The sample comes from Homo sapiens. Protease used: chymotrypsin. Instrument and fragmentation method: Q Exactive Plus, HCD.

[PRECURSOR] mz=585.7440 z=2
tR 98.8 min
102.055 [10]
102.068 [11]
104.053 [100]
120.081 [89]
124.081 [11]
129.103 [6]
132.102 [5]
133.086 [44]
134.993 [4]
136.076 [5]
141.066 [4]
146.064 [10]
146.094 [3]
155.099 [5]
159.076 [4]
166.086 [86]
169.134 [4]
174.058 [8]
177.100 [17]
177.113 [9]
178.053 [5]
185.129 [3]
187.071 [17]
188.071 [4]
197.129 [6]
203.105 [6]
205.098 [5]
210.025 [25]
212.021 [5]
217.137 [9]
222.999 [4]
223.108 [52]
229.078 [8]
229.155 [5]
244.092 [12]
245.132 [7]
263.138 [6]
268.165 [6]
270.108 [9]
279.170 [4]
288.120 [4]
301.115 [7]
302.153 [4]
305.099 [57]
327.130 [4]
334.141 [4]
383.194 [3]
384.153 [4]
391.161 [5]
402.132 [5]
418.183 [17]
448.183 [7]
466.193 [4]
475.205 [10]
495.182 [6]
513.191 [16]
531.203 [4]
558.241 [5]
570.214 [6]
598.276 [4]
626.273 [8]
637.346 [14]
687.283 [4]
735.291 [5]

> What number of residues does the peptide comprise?
It contains 11 residues.

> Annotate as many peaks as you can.
m/z 104.053: imm. M
m/z 120.081: imm. F
m/z 166.086: y1
m/z 305.099: b2
m/z 223.108: y2
m/z 418.183: b3
m/z 187.071: int(EG)
m/z 244.092: int(EGG)
m/z 475.205: b4
m/z 102.055: imm. E
m/z 146.064: a1
m/z 217.137: int(ML-CO)
m/z 270.108: int(GTE-H2O)
m/z 174.058: b1
m/z 245.132: int(ML)
m/z 301.115: int(GGEG)
m/z 448.183: y5-H2O
m/z 391.161: y4-H2O
m/z 735.291: y8-H2O
m/z 558.241: b5-H2O
m/z 205.098: y2-H2O
m/z 687.283: b6-H2O
m/z 159.076: int(GT)
m/z 288.120: int(GTE)
m/z 141.066: int(GT-H2O)
m/z 302.153: int(MLG)
m/z 334.141: y3-H2O
m/z 466.193: y5

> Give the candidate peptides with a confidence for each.
[Acetyl]-MMLGTEGGEGF - 99%

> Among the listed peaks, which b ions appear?
b1, b2, b3 and b4.

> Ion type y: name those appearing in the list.
y1, y2 and y5.

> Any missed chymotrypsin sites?
1 missed: after L3.